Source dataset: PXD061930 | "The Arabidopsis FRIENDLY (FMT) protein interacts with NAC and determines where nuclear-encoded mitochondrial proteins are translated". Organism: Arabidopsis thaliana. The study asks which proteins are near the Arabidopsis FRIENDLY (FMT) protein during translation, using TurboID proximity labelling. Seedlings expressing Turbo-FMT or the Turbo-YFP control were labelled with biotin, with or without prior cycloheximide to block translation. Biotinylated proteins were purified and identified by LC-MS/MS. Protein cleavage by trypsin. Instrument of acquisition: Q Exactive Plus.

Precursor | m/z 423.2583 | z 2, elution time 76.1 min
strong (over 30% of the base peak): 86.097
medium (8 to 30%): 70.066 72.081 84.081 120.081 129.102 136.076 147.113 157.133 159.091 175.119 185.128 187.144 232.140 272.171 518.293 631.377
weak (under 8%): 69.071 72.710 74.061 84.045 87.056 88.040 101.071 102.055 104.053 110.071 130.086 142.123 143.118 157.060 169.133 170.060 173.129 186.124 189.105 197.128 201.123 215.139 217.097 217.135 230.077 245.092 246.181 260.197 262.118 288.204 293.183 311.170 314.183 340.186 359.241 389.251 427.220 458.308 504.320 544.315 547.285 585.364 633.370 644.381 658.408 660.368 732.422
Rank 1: LTLETLR [almost certain, 99%]
Mods: none
Molecular formula: C37H68N10O12
Theoretical neutral mass: 844.5018 Da
Mass error: +0.3 ppm
Explained intensity: 40%
Cleavages seen: 6 of 6
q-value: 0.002
Observed mass: 844.502 Da
Stretches of unproven order: none
What each peak is:
175.12	y(1) +R
288.20	y(2) +L
389.25	y(3) +T
518.29	y(4) +E
631.38	y(5) +L
732.42	y(6) +T
215.14	b(2) +LT
197.13	b(2)-H2O
187.14	a(2)
74.06	imm T
84.05	imm E-H2O
86.10	imm L/I
102.06	imm E